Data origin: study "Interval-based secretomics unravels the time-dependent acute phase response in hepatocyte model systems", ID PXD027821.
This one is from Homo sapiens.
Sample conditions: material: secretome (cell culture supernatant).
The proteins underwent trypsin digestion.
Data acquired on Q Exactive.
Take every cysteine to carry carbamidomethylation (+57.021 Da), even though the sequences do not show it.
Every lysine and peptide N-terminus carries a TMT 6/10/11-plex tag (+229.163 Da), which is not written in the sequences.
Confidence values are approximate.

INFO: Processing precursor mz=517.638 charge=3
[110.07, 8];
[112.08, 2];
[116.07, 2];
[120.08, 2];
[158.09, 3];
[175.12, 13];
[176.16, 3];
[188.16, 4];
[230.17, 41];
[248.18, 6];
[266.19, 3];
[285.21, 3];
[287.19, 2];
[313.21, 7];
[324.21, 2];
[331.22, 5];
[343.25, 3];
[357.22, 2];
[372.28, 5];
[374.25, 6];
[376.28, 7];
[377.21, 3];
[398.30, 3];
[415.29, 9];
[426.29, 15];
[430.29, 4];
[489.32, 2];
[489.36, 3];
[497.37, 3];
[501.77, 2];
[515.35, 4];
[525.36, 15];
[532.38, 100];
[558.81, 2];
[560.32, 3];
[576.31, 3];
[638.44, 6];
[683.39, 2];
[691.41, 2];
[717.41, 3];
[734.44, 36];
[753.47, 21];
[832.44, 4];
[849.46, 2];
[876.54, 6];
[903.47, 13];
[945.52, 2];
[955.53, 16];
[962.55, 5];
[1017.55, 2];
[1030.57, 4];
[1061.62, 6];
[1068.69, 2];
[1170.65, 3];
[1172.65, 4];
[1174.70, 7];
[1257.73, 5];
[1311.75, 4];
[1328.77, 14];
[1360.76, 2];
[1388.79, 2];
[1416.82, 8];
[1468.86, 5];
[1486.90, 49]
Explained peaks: y1-NH3+ (158.09), y1+ (175.12), intact tag (230.17), y3++ (324.21), b1+ (377.21), b2-CH4SO+ (426.29), y2-NH3+ (515.35), b3-CH4SO+ (525.36), y2+ (532.38), SDK internal (560.32), b4-CH4SO+ (638.44), y4-NH3+ (717.41), y4+ (734.44), b5-CH4SO+ (753.47), y5-NH3+ (832.44), y5+ (849.46), y6-NH3+ (945.52), b7-CH4SO+ (955.53), y6+ (962.55), y7+ (1061.62), y8+ (1174.70)
Suggested sequence: M[+15.9949]LVLDSDKR (confidence 99%)
Modifications: oxidation on M1
Molecular formula: C61[13C]8H121N15[15N]2O20S
Bonds covered: 8 of 8
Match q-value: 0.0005
Protein match: Mitogen-activated protein kinase 14 (MAPK14, Q16539)
Measured neutral mass: 1549.892 Da
Order taken from the database: none